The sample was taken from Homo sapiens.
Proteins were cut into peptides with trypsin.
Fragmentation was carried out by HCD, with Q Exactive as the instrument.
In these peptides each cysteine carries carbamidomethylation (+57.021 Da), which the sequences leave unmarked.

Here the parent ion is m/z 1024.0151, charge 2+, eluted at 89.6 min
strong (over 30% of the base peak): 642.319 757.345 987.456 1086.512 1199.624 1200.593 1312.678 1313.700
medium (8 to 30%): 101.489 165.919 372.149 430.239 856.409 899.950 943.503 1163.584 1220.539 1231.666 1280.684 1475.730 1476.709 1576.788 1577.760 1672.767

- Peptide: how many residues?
  It contains 20 residues.

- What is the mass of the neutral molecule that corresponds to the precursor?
  Using (m/z − 1.00728) × 2, the mass is 2046.016 Da.

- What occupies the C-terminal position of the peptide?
  It is arginine (R).

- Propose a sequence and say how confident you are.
  GAVDGATYILVMVDPDAPSR (99%)

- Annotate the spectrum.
  y4+ 430.239, y6+ 642.319, y7+ 757.345, y8+ 856.409, b10-H2O+ 943.503, y9+ 987.456, y10+ 1086.512, y11+ 1199.624, y12+ 1312.678, y13+ 1475.730, y14+ 1576.788

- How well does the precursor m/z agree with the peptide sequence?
  A theoretical m/z of 1024.0119 puts the error at +3.2 ppm.